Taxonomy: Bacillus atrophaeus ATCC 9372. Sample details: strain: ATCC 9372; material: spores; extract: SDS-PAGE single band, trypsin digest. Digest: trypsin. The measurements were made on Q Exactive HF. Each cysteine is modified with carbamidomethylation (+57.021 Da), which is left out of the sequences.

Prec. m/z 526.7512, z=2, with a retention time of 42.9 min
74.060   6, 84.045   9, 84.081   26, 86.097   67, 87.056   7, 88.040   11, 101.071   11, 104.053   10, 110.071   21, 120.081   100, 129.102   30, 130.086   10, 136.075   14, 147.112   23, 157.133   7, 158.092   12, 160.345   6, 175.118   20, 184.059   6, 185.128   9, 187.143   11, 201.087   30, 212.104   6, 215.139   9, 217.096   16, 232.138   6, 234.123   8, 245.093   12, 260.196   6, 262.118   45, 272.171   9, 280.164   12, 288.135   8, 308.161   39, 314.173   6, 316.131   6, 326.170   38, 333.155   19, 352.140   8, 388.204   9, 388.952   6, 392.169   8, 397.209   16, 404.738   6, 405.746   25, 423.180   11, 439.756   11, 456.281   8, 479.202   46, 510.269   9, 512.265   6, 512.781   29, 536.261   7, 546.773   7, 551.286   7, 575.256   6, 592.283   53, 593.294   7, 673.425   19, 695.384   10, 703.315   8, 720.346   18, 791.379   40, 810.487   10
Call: FNAQLSCGR 0.99
Calculated mass: 1051.4869 Da
Precursor mass error: +0.9 ppm
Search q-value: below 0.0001
Protein match: DNA topoisomerase 3 (topB, A0ABM5M4I6)
Residues: 182-190
Residues the ladder does not order: F1-N2
Peak assignments: {"175.12": "y1", "232.14": "y2", "392.17": "y3", "479.20": "y4", "592.28": "y5", "720.35": "y6", "791.38": "y7", "262.12": "b2", "333.16": "b3", "158.09": "y1-NH3", "575.26": "y5-NH3", "288.14": "y5-NH3++", "703.32": "y6-NH3", "245.09": "b2-NH3", "316.13": "b3-NH3", "234.12": "a2", "84.05": "imm(Q-NH3)", "86.10": "imm(L/I)", "87.06": "imm(N)", "101.07": "imm(Q)", "120.08": "imm(F)"}